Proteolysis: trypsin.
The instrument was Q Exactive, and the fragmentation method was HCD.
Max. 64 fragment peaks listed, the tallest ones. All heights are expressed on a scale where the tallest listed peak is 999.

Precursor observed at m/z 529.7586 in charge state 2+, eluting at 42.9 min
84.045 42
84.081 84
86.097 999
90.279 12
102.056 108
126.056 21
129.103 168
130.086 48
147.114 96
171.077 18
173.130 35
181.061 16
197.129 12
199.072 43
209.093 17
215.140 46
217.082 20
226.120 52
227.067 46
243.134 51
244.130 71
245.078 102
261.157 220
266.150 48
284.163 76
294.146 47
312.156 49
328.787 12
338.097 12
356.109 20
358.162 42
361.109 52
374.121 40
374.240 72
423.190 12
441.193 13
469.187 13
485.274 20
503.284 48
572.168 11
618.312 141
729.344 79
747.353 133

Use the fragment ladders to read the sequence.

Given a precursor m/z of 529.7586 and a charge of 2+, the neutral mass equals 1057.503 Da.

Beginning at water plus a proton (19.018), read the y ions from the C-terminus:
y1 147.114: +128.096 = K
y2 261.157: +114.043 = N
y3 374.240: +113.083 = L/I
y4 503.284: +129.044 = E
y5 618.312: +115.028 = D
y6 747.353: +129.041 = E
What is left from the last y ion to MH+: 311.16 = an unresolved gap

b ions read from the N-terminal end; the starting point is a proton (1.007):
b? 199.072: +198.065 = an unresolved gap
b? 312.156: +113.084 = L/I

Result: <198.065>LEDELNK, incomplete where a mass is shown. L is written for L/I.

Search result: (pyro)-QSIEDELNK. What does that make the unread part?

The gap of 198.065 is (pyro)-QS, calculated 198.064.
Whole peptide: calculated 1057.493 Da, measured 1057.503.

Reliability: 0.99
Interpreted peaks: 84.045 is a1, 84.081 is imm. K-17, 86.097 is imm. L/I, 102.056 is imm. E, 129.103 is y1-18, 130.086 is y1-17, 147.114 is y1, 171.077 is a2, 181.061 is b2-18, 199.072 is b2, 215.140 is int(IE-28), 217.082 is int(ED-28), 227.067 is int(ED-18), 243.134 is int(IE), 244.130 is y2-17, 245.078 is int(ED), 261.157 is y2, 284.163 is a3, 294.146 is b3-18, 312.156 is b3, 356.109 is int(EDE-18), 358.162 is int(IED), 374.121 is int(EDE), 374.240 is y3, 423.190 is b4-18, 485.274 is y4-18, 503.284 is y4, 618.312 is y5, 729.344 is y6-18, 747.353 is y6